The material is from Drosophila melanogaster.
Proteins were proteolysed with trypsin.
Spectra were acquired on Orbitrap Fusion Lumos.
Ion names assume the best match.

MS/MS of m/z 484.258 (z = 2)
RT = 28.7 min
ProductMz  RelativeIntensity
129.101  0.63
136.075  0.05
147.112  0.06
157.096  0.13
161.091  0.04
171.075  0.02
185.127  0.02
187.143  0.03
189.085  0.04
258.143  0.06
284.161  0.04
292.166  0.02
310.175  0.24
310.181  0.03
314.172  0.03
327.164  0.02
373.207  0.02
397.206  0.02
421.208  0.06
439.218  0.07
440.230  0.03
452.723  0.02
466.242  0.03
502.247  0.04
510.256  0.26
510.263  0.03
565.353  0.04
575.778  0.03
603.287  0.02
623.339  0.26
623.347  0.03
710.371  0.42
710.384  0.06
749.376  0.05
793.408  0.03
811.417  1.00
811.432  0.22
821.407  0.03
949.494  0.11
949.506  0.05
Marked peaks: 129.101 is a(2), 136.075 is imm Y, 147.112 is y(1), 157.096 is b(2), 161.091 is int(TS-CO), 171.075 is int(TS-H2O), 185.127 is int(LA), 189.085 is int(TS), 258.143 is b(3), 292.166 is y(2)-H2O, 310.175 is y(2), 314.172 is int(LAE), 327.164 is b(4)-H2O, 373.207 is int(TSLA), 397.206 is y(7)-H2O 2+, 421.208 is y(3)-H2O, 439.218 is y(3), 510.256 is y(4), 623.339 is y(5), 710.371 is y(6), 793.408 is y(7)-H2O, 811.417 is y(7), 821.407 is b(8)
Shortlist:
- GVTSLAEYK (secure)
PTMs: none
Chemical formula: C43H70N10O15
Theoretical neutral mass: 966.5022 Da
Intensity explained: 81%
Bonds covered: 7 of 8
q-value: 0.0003
Protein: Heat shock protein 83 (Gp93, Q9VAY2)
Protein positions: 517-525
Protein's organism: Drosophila melanogaster
Residues whose order the peaks leave open: G1-V2